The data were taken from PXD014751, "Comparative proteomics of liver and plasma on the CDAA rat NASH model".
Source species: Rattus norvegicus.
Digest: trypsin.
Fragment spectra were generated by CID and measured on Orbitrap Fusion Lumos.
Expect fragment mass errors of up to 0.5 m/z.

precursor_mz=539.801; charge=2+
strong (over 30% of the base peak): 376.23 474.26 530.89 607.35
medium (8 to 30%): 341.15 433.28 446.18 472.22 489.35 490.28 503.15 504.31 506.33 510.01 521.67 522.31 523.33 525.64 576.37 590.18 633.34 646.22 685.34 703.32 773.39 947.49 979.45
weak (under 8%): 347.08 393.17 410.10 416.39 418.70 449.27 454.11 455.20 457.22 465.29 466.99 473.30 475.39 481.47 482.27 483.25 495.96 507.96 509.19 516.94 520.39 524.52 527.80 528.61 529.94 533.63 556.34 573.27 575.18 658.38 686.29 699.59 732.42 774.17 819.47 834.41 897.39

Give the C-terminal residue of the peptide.
Residue: leucine or isoleucine (L/I).

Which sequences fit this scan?
(tmt)-YITPDQL 0.98

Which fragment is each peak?
393.17 b1+
455.20 y4-NH3+
472.22 y4+
473.30 y4+ isotope
506.33 b2+
530.89 prec-H2O++
556.34 y5-NH3+
573.27 y5+
607.35 b3+
819.47 b5+
947.49 b6+

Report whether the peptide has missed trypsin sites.
None.

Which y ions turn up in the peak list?
y4 and y5.

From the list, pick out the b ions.
b1, b2, b3, b5 and b6.